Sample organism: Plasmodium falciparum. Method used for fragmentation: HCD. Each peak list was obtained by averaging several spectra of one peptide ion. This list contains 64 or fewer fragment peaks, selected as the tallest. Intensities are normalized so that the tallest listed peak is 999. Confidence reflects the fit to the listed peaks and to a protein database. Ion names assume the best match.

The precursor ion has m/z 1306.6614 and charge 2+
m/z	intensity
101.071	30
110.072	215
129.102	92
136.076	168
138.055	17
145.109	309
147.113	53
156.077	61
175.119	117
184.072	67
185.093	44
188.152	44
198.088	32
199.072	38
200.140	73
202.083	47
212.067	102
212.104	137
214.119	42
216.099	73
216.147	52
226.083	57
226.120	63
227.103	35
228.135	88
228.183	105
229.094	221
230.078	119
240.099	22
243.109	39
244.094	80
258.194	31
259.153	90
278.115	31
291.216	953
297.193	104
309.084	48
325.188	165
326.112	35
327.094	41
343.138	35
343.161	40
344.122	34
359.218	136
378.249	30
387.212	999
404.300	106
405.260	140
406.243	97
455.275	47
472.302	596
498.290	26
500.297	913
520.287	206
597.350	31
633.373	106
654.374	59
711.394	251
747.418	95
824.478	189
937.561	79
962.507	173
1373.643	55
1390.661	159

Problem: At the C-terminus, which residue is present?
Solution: K, that is, lysine.

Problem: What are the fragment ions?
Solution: 145.109 is intact tag, 185.093 is int PS, 188.152 is a1, 198.088 is int TN-H2O, 200.140 is int NL-CO, 202.083 is int ND-CO, 212.104 is int NP, 216.099 is int TN, 216.147 is b1, 228.135 is int NL, 229.094 is int NN, 230.078 is int ND, 291.216 is y1, 325.188 is int NLP, 343.161 is int LND, 359.218 is a3, 387.212 is b3, 406.243 is y2, 472.302 is a4, 500.297 is b4, 520.287 is y3, 597.350 is b5, 633.373 is y4, 654.374 is b6, 711.394 is b7, 747.418 is y5, 824.478 is b8, 937.561 is b9, 962.507 is y7, 1373.643 is y11-NH3, 1390.661 is y11

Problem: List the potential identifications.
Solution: (itraq4)-AGNLPGGIINGNPSEDTNNLNDK(itraq4) [99%]

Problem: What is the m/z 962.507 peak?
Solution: The peak at m/z 962.507 is the ion y7, which here means the last 7 residues (TNNLNDK), charge 1+.

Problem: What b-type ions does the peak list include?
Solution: b1, b3, b4, b5, b6, b7, b8 and b9.